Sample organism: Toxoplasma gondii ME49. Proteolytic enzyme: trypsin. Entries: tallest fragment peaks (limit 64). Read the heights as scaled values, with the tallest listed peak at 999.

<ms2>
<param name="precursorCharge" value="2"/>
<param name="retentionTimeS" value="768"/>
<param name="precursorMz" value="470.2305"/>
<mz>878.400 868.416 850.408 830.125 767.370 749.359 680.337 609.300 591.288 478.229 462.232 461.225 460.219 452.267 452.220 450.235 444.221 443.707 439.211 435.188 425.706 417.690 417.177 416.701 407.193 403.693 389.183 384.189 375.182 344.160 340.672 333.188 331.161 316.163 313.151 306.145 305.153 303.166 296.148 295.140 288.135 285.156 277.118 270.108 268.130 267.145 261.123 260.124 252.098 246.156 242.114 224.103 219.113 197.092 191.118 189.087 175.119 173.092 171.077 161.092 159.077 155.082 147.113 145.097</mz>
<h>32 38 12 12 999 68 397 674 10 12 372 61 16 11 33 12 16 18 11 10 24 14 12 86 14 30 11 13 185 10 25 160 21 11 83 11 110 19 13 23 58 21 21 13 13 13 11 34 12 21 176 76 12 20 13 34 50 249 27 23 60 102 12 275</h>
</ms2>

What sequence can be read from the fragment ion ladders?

Converting the precursor at m/z 470.2305 (2+) to neutral mass gives 938.446 Da.

Series: y; read from: C-terminus; start: water plus a proton (19.018):
y1 175.119: +156.101 = R
y2 246.156: +71.037 = A
y3 333.188: +87.032 = S
y4 462.232: +129.044 = E
y5 609.300: +147.068 = F
y6 680.337: +71.037 = A
y7 767.370: +87.033 = S
y8 868.416: +101.046 = T
From the final y ion to the whole peptide (MH+): 71.04 = A

From the N-terminus, the b series, with one proton (1.007) as its origin:
b2 173.092: +172.085 = maybe A + T; order not shown
b3 260.124: +87.032 = S
b4 331.161: +71.037 = A
b5 478.229: +147.068 = F

ATSAFESAR, calculated mass 938.446 Da, is the peptide that was matched.

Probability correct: 0.99
Marked peaks:
m/z 767.37: y7
m/z 609.30: y5
m/z 680.34: y6
m/z 462.23: y4
m/z 145.10: a2
m/z 173.09: b2
m/z 375.18: y7-H2O(2+)
m/z 242.11: b3-H2O
m/z 333.19: y3
m/z 305.15: y5(2+)
m/z 155.08: b2-H2O
m/z 313.15: b4-H2O
m/z 749.36: y7-H2O
m/z 461.23: parent-H2O(2+)
m/z 159.08: int. SA
m/z 288.14: int. SAF-H2O
m/z 175.12: y1
m/z 868.42: y8
m/z 189.09: int. TS
m/z 260.12: b3
m/z 171.08: int. TS-H2O
m/z 340.67: y6(2+)
m/z 425.71: y8-H2O(2+)
m/z 161.09: int. TS-CO
m/z 331.16: b4
m/z 246.16: y2
m/z 277.12: int. FE
m/z 303.17: a4
m/z 444.22: y4-H2O
m/z 460.22: b5-H2O
m/z 407.19: int. TSAF
m/z 191.12: int. AF-CO
m/z 296.15: y5-H2O(2+)
m/z 384.19: y7(2+)
m/z 850.41: y8-H2O
m/z 478.23: b5
m/z 219.11: int. AF
m/z 450.24: a5
m/z 316.16: y3-NH3
m/z 306.15: int. SAF
m/z 591.29: y5-H2O
m/z 435.19: int. SAFE